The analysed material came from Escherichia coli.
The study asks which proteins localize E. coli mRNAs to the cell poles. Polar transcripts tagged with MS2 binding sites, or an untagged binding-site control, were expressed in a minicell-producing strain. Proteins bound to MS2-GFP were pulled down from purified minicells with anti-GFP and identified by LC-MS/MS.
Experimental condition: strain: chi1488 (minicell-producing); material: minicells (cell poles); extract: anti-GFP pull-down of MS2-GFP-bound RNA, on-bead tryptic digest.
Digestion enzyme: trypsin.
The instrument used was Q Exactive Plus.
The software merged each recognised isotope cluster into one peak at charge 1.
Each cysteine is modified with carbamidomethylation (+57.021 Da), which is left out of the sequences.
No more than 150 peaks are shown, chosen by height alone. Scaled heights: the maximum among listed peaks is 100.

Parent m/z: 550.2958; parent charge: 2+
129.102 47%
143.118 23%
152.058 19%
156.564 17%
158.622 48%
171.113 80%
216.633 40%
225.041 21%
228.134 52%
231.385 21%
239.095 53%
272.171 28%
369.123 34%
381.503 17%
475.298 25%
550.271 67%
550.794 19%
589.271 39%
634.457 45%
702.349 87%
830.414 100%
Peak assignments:
589.27  y5
702.35  y6 +I
830.41  y7 +Q
171.11  b2 +GL
143.12  a2
228.13  int. VQ
Peptide: GLVQINNGER 90%
Formula: C45H78N16O16
Mass error: -1.0 ppm
Backbone bonds with an ion: 4 of 9
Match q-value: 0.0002
Precursor neutral mass: 1098.577 Da